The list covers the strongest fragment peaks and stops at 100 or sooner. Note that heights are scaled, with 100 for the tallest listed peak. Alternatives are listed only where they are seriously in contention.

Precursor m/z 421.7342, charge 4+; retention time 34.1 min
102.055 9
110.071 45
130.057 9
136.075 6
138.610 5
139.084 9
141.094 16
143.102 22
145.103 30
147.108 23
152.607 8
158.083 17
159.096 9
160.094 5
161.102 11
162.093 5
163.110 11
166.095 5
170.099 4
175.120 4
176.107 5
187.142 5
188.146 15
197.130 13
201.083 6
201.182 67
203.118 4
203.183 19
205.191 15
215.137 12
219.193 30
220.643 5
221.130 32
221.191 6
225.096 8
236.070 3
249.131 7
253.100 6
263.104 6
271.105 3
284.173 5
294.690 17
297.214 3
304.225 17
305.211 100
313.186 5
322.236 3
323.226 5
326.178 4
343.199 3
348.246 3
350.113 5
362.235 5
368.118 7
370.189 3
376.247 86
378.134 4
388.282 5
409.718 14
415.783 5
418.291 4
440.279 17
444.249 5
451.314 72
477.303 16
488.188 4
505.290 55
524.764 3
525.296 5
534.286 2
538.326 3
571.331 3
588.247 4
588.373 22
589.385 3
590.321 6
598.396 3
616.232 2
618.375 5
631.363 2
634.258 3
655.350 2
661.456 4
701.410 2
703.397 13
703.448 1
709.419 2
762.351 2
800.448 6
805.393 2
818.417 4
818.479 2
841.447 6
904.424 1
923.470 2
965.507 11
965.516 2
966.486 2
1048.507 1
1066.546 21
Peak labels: 451.314: y1+, 588.373: y2+, 294.690: y2++, 703.397: y3+, 818.417: y4+, 409.718: y4++, 965.507: y5+, 1066.546: y6+, 590.321: y7++, 376.247: b1+, 505.290: b2+, 618.375: b3+, 343.199: y3-H2O++, 524.764: y6-H2O++, 701.410: b4-H2O+, 348.246: a1+, 477.303: a2+, 368.118: internal-DDH, 102.055: imm E, 110.071: imm H, 305.211: cleaved tag
Assignment: [iTRAQ8plex]-AEITFDDHK[iTRAQ8plex]
Estimated confidence: 99%
Lower-ranked matches: -
Modified residues: an iTRAQ 8-plex tag on the N-terminus and an iTRAQ 8-plex tag on K9 | Elemental formula: C61[13C]14H118N18[15N]2O23 | Calculated mass: 1682.9089 Da | Cleavages seen: 8 of 8 | Protein match: Filamin-B (FLNB, O75369) | Residues: 2236-2244 | Taxon: Homo sapiens

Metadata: The specimen is from Homo sapiens. Experimental condition: strain: Calu-3; material: cells. Peptides were generated by digestion with trypsin. The peptides were measured on TripleTOF 5600.